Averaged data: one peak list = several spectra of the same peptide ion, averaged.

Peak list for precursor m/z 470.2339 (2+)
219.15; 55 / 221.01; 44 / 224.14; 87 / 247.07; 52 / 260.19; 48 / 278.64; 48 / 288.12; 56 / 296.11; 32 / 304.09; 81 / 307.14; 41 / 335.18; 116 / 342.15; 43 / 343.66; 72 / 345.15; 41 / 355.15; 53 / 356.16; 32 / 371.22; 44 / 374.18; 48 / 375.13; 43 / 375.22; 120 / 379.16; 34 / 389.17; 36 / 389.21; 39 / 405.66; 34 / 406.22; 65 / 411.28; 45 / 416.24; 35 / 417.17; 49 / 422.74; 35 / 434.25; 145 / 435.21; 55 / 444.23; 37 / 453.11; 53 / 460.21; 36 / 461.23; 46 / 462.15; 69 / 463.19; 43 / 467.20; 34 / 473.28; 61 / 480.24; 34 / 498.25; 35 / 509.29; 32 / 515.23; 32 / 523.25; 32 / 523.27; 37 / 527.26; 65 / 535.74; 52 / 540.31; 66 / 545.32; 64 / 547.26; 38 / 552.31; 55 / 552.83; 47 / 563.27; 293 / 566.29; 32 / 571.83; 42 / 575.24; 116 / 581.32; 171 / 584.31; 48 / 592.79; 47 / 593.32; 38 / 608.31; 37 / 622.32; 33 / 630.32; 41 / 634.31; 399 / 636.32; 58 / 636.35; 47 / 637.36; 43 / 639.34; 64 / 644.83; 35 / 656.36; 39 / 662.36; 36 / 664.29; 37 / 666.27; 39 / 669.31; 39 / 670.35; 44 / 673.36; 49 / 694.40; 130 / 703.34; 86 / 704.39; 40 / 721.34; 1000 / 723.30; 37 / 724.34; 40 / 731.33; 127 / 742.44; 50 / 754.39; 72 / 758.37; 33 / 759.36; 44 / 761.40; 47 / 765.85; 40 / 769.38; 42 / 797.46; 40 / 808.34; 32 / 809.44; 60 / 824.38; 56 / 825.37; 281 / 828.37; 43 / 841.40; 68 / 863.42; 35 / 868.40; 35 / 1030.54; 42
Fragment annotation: y2 = 260.19; y3 = 375.22; y5 = 563.27; y6 = 634.31; y7 = 721.34; y8 = 868.40; y7-H2O = 703.34; b3-H2O = 288.12; precursor-H2O++ = 461.23; internal GMD = 304.09; internal AGMD = 375.13; internal GMDI = 417.17
Peptide call: AFSAGMDIK
Confidence in the match: 0.99
Mods: none; Formula: C41H66N10O13S; Theoretical neutral mass: 938.4532 Da; Share of listed intensity explained: 32%; Residues whose order the peaks leave open: G5-M6, I8-K9

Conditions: Biological source: Zea mays. Note that fragmentation was by CID.